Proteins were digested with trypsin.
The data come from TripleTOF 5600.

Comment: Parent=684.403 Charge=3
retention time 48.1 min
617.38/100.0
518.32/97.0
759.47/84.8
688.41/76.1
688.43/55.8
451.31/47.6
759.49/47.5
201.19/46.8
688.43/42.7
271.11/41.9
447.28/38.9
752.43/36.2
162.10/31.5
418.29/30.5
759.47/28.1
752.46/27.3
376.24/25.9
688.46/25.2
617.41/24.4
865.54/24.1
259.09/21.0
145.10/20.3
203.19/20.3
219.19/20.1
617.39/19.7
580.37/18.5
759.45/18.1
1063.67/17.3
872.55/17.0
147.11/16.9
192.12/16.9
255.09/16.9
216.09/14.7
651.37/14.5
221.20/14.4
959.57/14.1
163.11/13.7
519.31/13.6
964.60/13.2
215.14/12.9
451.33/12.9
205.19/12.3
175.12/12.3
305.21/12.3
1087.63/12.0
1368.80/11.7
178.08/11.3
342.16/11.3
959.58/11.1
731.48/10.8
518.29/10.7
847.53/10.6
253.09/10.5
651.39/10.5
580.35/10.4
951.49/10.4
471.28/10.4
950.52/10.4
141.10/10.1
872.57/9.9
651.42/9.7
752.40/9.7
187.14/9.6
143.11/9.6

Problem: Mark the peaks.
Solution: 451.31 -> y1 +K(+304.21) | 580.37 -> y2 +E | 651.39 -> y3 +A | 752.46 -> y4 +T | 865.54 -> y5 +L | 964.60 -> y6 +V | 376.24 -> b1 +(+304.21)-A | 447.28 -> b2 +A | 518.32 -> b3 +A | 617.39 -> b4 +V | 688.43 -> b5 +A | 759.47 -> b6 +A | 872.55 -> b7 +L | 959.58 -> b8 +S | 1087.63 -> b9 +Q | 847.53 -> y5-H2O | 305.21 -> cleaved tag

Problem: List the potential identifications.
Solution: (+304.21)-AAAVAALSQVLTAEK(+304.21)
Assignment confidence: 0.99
Next best: n/a

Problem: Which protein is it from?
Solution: HP domain-containing protein (Ahy_A06g026783, A0A445CLM5), residues 816 to 830 (shared; other genes: 5).

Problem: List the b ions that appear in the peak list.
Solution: b1, b2, b3, b4, b5, b6, b7, b8 and b9.

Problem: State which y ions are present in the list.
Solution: y1, y2, y3, y4, y5 and y6.